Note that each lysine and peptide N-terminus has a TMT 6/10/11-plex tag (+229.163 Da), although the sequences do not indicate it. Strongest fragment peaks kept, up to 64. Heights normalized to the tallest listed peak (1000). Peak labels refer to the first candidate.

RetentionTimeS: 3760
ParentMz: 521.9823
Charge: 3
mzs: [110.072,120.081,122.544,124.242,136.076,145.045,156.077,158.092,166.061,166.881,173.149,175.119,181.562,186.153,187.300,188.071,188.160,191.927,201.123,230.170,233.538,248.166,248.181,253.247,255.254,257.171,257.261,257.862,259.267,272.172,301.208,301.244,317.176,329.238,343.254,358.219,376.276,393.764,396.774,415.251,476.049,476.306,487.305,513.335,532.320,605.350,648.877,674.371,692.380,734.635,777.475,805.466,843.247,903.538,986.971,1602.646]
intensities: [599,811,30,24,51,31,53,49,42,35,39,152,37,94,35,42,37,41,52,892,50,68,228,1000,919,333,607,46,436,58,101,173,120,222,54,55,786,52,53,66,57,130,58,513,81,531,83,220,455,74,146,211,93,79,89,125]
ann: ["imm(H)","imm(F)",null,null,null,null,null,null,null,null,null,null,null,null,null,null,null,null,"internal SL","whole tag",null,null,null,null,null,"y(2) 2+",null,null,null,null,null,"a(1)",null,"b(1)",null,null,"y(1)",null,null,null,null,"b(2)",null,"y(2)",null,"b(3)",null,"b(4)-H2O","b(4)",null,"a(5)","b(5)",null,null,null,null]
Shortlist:
  VFESLFVHK, probability 99%
Modified residues: only the fixed ones
Chemical formula: C70[13C]8H120N14[15N]2O17
Calculated monoisotopic mass: 1562.9226 Da
Mass error: +1.5 ppm
Species: Pisum sativum

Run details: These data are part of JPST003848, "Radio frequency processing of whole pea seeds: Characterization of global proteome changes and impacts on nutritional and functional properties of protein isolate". The origin of the sample is Lathyrus oleraceus subsp. oleraceus. Protein isolate from pea seeds, TMT labelling, fractionation into 8 fractions per plex, LC-MS/MS on Q Exactive. For digestion, trypsin was used. Analysis was carried out on Q Exactive.